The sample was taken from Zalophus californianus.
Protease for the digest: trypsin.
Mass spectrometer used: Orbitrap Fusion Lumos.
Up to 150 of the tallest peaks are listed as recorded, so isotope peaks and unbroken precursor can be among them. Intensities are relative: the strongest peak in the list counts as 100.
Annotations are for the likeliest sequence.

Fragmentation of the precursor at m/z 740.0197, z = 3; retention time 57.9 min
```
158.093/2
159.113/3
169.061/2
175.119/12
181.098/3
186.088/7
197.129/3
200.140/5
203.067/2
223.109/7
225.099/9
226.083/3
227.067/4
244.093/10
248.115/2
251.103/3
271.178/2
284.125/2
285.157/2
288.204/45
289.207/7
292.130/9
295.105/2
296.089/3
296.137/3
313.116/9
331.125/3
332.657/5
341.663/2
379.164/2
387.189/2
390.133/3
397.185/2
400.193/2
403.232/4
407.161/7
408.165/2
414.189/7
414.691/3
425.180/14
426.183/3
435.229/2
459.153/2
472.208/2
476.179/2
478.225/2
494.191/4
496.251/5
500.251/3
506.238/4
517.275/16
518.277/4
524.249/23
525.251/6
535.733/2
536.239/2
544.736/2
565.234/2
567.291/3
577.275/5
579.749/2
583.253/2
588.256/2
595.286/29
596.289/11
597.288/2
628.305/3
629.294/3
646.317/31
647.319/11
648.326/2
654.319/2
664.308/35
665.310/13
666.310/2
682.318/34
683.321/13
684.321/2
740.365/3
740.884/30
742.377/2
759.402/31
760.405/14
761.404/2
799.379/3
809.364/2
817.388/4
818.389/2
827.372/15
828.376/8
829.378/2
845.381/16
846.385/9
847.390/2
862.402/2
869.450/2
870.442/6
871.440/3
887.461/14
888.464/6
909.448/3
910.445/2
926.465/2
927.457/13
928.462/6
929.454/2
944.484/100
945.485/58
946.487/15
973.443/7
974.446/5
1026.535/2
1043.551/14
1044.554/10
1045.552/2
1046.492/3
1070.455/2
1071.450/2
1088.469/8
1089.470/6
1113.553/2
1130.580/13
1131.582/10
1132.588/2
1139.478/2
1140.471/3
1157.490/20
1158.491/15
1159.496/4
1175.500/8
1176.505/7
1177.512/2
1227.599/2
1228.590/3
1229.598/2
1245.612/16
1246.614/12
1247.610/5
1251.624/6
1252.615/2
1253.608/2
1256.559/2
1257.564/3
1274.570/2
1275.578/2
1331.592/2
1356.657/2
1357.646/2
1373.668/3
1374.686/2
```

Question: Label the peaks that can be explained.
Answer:
y1+ 175.119
y2+ 288.204
y3+ 403.232
y4+ 517.275
y5+ 646.317
y6+ 759.402
y7+ 887.461
y8+ 944.484
y9+ 1043.551
y10+ 1130.580
y11+ 1245.612
y12+ 1373.668
b2+ 225.099
b3+ 296.137
b4+ 425.180
b5+ 524.249
b6+ 595.286
b7+ 682.318
b7++ 341.663
b8+ 845.381
b9+ 973.443
b10+ 1088.469
b10++ 544.736
b11+ 1175.500
b11++ 588.256
b12+ 1274.570
b13+ 1331.592
y1-NH3+ 158.093
y2-NH3+ 271.178
y4-NH3+ 500.251
y5-H2O+ 628.305
y5-NH3+ 629.294
y6-NH3+ 742.377
y7-H2O+ 869.450
y7-NH3+ 870.442
y7-H2O++ 435.229
y8-H2O+ 926.465
y8-NH3+ 927.457
y10-NH3+ 1113.553
y11-H2O+ 1227.599
y11-NH3+ 1228.590
b5-H2O+ 506.238
b6-H2O+ 577.275
b7-H2O+ 664.308
b7-H2O++ 332.657
b8-H2O+ 827.372
b8-H2O++ 414.189
b10-H2O+ 1070.455
b10-H2O++ 535.733
b11-H2O+ 1157.490
b12-H2O+ 1256.559
a4+ 397.185
a5+ 496.251
a6+ 567.291
a7+ 654.319
a8+ 817.388
internal-GQ 186.088
internal-DS 203.067
internal-SY-CO 223.109
internal-QD 244.093
internal-SY 251.103
internal-VGQ 285.157
internal-YQ 292.130
internal-QDS-H2O 313.116
internal-QDS 331.125
internal-SYQ 379.164
internal-SAEV 387.189
internal-LEND 472.208
internal-SYQD 494.191
y2+ M+1 289.207
b8-H2O++ M+1 414.691
b4+ M+1 426.183
y4+ M+1 518.277
b5+ M+1 525.251
b10-H2O++ M+1 536.239
b6+ M+1 596.289
b6+ M+2 597.288
y5+ M+1 647.319
y5+ M+2 648.326
b7-H2O+ M+1 665.310
b7-H2O+ M+2 666.310
b7+ M+1 683.321
b7+ M+2 684.321
y6+ M+1 760.405
y6+ M+2 761.404
a8+ M+1 818.389
b8-H2O+ M+1 828.376
b8-H2O+ M+2 829.378
b8+ M+1 846.385
b8+ M+2 847.390
y7-NH3+ M+1 871.440
y7+ M+1 888.464
y8-NH3+ M+1 928.462
y8+ M+1 945.485
y8+ M+2 946.487
b9+ M+1 974.446
y9+ M+1 1044.554
y9+ M+2 1045.552
b10-H2O+ M+1 1071.450
b10+ M+1 1089.470
y10+ M+1 1131.582
y10+ M+2 1132.588
b11-H2O+ M+1 1158.491
b11-H2O+ M+2 1159.496
b11+ M+1 1176.505
b11+ M+2 1177.512
y11-NH3+ M+1 1229.598
y11+ M+1 1246.614
y11+ M+2 1247.610
b12-H2O+ M+1 1257.564
b12+ M+1 1275.578

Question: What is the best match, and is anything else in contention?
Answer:
  HSAEVASYQDSVGQLENDLR (prob. 99%)

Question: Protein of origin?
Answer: Alpha-internexin (INA, A0A6J2CZA5), residues 347 to 366.

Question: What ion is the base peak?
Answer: m/z 944.484 is assigned as y8+, that is, the last 8 residues (GQLENDLR), charge 1+.

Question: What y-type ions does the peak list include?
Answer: y1, y2, y3, y4, y5, y6, y7, y8, y9, y10, y11 and y12.